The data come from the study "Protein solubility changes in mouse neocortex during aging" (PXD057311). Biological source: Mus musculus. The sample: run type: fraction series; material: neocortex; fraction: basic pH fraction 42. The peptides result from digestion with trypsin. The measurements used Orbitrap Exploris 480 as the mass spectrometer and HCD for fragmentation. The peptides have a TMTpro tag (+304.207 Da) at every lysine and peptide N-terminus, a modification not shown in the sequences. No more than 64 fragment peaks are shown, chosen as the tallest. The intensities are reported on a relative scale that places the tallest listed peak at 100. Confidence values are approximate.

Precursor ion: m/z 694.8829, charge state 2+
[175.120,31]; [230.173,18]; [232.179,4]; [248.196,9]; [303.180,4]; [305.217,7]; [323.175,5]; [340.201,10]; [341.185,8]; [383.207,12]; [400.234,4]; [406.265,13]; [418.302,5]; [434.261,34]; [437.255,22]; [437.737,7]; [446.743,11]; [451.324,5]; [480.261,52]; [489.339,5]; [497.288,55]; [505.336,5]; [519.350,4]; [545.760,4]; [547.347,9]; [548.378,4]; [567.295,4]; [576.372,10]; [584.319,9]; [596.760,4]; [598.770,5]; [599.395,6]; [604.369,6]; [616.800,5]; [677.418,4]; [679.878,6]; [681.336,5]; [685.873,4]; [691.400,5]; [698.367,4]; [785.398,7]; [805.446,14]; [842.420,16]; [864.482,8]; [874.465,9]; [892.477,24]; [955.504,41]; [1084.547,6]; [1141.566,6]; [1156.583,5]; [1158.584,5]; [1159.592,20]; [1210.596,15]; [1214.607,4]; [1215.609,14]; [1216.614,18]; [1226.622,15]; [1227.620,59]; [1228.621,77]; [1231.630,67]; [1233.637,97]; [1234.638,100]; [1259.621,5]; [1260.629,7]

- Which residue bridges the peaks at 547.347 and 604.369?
  The peaks are 57.022 apart, matching glycine (G) with residue mass 57.021.

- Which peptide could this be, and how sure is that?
  ELGSNSPPQR
Confidence in the match: 99%

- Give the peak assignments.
  - y(1), 175.120
- y(2), 303.180
- whole tag, 305.217
- int. PPQ, 323.175
- y(3)-NH3, 383.207
- y(3), 400.234
- a(1), 406.265
- b(1), 434.261
- y(4)-NH3, 480.261
- y(4), 497.288
- a(2), 519.350
- b(2), 547.347
- y(5)-NH3, 567.295
- a(3), 576.372
- y(5), 584.319
- b(3), 604.369
- y(6)-NH3, 681.336
- p-H2O^2, 685.873
- b(4), 691.400
- y(6), 698.367
- y(7), 785.398
- b(5), 805.446
- y(8), 842.420
- a(6), 864.482
- b(6)-H2O, 874.465
- b(6), 892.477
- y(9), 955.504

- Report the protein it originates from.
  Inactive dipeptidyl peptidase 10 (Dpp10, Q6NXK7), residues 22 to 31.

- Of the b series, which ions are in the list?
  b1, b2, b3, b4, b5 and b6.

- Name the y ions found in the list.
  y1, y2, y3, y4, y5, y6, y7, y8 and y9.

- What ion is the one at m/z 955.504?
  You are looking at y(9) at m/z 955.504, which corresponds to the last 9 residues (LGSNSPPQR), charge 1+.